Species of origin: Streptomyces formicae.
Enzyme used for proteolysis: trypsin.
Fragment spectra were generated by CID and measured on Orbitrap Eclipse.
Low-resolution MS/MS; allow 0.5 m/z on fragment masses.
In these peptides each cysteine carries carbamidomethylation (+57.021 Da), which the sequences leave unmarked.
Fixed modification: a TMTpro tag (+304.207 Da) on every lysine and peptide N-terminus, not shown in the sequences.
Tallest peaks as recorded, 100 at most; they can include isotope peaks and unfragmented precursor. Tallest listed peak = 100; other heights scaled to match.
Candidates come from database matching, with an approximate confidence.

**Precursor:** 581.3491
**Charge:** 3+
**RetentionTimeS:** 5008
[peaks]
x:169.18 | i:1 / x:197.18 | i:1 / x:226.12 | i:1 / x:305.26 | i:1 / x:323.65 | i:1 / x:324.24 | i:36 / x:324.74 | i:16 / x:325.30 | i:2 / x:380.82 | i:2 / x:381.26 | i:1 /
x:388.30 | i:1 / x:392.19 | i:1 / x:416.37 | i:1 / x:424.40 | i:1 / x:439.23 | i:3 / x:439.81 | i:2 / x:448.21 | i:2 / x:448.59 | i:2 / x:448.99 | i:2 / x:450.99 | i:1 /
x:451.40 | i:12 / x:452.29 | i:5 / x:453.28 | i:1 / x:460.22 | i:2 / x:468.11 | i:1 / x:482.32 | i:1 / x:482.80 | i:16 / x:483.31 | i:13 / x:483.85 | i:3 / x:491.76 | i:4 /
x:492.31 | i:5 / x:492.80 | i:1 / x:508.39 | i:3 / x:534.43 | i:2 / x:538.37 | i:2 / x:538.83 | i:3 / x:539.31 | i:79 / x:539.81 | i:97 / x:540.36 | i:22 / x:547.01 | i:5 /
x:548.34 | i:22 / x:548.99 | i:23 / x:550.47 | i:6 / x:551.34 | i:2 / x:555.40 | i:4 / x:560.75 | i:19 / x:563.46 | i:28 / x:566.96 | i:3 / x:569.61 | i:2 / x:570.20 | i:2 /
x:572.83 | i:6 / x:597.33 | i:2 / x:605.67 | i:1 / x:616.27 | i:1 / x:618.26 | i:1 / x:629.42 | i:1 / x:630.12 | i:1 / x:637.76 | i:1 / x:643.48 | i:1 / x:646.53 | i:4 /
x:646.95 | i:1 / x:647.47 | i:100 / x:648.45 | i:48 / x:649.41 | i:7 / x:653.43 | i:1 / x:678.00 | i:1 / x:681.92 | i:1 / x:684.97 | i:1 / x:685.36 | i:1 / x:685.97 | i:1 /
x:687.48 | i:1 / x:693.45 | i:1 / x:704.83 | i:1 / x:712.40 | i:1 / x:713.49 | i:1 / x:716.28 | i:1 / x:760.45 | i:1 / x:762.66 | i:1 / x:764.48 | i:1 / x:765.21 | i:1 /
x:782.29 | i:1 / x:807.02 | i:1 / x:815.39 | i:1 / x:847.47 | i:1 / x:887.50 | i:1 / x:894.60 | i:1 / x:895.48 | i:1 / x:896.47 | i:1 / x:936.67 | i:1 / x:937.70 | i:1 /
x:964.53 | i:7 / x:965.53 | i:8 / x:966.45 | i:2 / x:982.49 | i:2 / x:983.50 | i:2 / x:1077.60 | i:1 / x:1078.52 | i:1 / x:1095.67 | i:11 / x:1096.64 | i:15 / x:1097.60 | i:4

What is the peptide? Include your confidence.
QDFSISIPVK (confidence 99%)

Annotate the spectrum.
| m/z | ion |
|---|---|
| 324.24 | y3++ |
| 439.23 | b5-H2O++ |
| 451.40 | y1 |
| 482.80 | b6-H2O++ |
| 491.76 | b6++ |
| 539.31 | b7-H2O++ |
| 548.34 | b2 |
| 550.47 | y2 |
| 551.34 | y2 13C |
| 647.47 | y3 |
| 648.45 | y3 13C |
| 964.53 | b6-H2O |
| 965.53 | b6-NH3 |
| 966.45 | b6-NH3 13C |
| 1095.67 | b7 |

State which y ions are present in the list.
y1, y2 and y3.